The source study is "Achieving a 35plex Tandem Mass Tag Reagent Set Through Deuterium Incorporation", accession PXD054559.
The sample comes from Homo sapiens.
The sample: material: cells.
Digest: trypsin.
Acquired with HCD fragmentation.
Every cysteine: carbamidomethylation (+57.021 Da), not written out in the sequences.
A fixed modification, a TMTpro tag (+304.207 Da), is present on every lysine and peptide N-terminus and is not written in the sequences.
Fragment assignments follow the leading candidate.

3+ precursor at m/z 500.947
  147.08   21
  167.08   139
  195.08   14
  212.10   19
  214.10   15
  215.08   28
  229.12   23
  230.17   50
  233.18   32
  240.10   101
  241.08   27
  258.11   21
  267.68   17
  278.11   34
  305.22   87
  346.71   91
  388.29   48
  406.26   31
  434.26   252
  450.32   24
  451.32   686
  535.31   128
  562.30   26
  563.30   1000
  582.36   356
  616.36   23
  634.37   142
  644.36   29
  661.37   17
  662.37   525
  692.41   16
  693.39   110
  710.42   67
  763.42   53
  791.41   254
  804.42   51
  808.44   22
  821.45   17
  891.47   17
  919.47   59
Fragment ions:
- 451.32: y1+ +K
- 582.36: y2+ +M
- 710.42: y3+ +Q
- 434.26: b1+ +E
- 563.30: b2+ +E
- 662.37: b3+ +V
- 791.41: b4+ +E
- 919.47: b5+ +Q
- 692.41: y3-H2O+
- 693.39: y3-NH3+
- 821.45: y4-H2O+
- 644.36: b3-H2O+
- 406.26: a1+
- 535.31: a2+
- 634.37: a3+
- 763.42: a4+
- 891.47: a5+
- 229.12: internal EV
- 240.10: internal EQ-H2O
- 258.11: internal EQ
- 305.22: whole tag
ID: EEVEQMK (99%)
Elemental formula: C52[13C]14H111N11[15N]4O21S
Calculated monoisotopic mass: 1499.8151 Da
Matched intensity: 85%
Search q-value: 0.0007
From protein: Hsp70-binding protein 1 (HSPBP1, Q9NZL4)
Residues: 88-94
Organism: Homo sapiens
Measured neutral mass: 1499.819 Da
Order not shown by the fragments: none